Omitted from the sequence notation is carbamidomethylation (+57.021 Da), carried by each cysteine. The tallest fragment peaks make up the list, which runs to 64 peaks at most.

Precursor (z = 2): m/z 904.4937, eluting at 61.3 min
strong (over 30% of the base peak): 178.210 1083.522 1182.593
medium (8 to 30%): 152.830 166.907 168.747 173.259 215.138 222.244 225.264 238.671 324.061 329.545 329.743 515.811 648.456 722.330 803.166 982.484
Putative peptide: TLIANLVTGVTEGYTQK
Estimated confidence: highly likely
Other contenders: none close
PTMs: none
Formula: C80H134N20O27
Monoisotopic mass: 1806.9727 Da
Error: +0.1 ppm
Explained intensity: 28%
Bonds covered: 4 of 16
Protein: Large ribosomal subunit protein uL6 (rplF, A0QSG4)
Position in protein: 71-87
Residues whose order the peaks leave open: T1-L2, I3-L6, G9-K17
Fragment assignments: b2 215.138, y9 982.484, y10 1083.522, y11 1182.593

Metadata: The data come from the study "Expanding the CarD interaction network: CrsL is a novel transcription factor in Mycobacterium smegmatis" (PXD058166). The analysed material came from Mycolicibacterium smegmatis. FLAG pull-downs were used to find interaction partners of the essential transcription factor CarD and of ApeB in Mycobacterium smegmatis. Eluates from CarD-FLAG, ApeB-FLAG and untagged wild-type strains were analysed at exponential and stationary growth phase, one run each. Sample details: material: cells; genotype: CarD-FLAG; treatment: anhydrotetracycline induction; dose: 1 ng/mL anhydrotetracycline; time: exponential phase (6 h); medium: Middlebrook 7H9 with 0.2% glycerol and 0.05% Tween 80; extract: anti-FLAG immunoprecipitation eluate. Digested with trypsin. Acquired on Orbitrap Fusion Lumos with HCD.